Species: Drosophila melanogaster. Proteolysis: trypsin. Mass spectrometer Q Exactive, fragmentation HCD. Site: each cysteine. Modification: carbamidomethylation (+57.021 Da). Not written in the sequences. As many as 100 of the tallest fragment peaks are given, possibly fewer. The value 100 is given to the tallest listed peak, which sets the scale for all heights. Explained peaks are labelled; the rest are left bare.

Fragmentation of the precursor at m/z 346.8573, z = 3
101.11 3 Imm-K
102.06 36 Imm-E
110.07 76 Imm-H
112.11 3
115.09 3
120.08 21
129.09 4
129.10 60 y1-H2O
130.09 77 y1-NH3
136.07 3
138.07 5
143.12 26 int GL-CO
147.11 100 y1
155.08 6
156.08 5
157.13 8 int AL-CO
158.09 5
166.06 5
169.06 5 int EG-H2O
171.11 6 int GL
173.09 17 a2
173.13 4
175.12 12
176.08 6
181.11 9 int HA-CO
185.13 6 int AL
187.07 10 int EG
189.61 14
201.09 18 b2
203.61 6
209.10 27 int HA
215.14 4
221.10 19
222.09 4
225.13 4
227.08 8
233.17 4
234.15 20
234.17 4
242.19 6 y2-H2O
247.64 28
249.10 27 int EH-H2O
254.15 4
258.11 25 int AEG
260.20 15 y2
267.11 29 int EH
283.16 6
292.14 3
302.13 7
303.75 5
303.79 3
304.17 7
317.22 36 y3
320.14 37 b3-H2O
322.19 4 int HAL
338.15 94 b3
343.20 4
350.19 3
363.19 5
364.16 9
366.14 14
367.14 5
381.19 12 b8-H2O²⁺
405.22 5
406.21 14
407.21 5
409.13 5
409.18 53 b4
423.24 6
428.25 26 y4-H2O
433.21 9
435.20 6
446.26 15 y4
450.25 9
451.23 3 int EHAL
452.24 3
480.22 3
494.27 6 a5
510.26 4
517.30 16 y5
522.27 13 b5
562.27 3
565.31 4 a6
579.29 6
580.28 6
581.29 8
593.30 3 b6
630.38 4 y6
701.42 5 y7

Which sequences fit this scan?
AEHALAEGLK, probability 99%

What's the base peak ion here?
The ion at m/z 147.11 is y1, corresponding to the last residue (K), charge 1+.

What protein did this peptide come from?
Triosephosphate isomerase (Tpi, P29613), residues 112 to 121.